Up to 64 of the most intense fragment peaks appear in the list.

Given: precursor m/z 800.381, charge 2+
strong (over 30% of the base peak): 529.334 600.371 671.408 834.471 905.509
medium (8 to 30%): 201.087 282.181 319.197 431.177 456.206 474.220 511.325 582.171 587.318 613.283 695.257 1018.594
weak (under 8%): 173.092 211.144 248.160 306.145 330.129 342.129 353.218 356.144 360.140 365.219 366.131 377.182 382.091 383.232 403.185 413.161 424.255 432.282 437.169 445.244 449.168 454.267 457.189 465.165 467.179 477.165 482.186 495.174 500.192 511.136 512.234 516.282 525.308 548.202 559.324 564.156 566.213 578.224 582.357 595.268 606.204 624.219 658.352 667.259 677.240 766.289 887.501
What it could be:
  AEETC(triox)LAYAAPLATK | 0.90
Mods: trioxidation on C5
Chemical formula: C68H110N16O26S
Calculated mass: 1598.7498 Da
Bonds covered: 12 of 14
Order not shown by the fragments: A1-E2, T14-K15
Fragment ions:
m/z 248.160: y2
m/z 319.197: y3
m/z 432.282: y4
m/z 529.334: y5
m/z 600.371: y6
m/z 671.408: y7
m/z 834.471: y8
m/z 905.509: y9
m/z 1018.594: y10
m/z 201.087: b2
m/z 330.129: b3
m/z 431.177: b4
m/z 582.171: b5
m/z 695.257: b6
m/z 766.289: b7
m/z 511.325: y5-H2O
m/z 582.357: y6-H2O
m/z 887.501: y9-H2O
m/z 564.156: b5-H2O
m/z 677.240: b6-H2O
m/z 173.092: a2
m/z 403.185: a4
m/z 667.259: a6
m/z 211.144: internal PL
m/z 282.181: internal APL
m/z 306.145: internal AYA
m/z 342.129: internal EET-H2O
m/z 353.218: internal AAPL
m/z 360.140: internal EET
m/z 366.131: internal TC(triox)L
m/z 377.182: internal AYAA
m/z 382.091: internal ETC(triox)
m/z 383.232: internal PLAT
m/z 437.169: internal TC(triox)LA
m/z 495.174: internal ETC(triox)L
m/z 511.136: internal EETC(triox)

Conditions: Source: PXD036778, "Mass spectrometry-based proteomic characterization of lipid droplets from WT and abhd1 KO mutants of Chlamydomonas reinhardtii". The sample was obtained from Chlamydomonas reinhardtii. The sample: material: isolated lipid droplets; treatment: nitrogen starvation; genotype: abhd1-1 knockout. Digestion of the proteins employed trypsin. For these measurements the instrument was Q Exactive HF.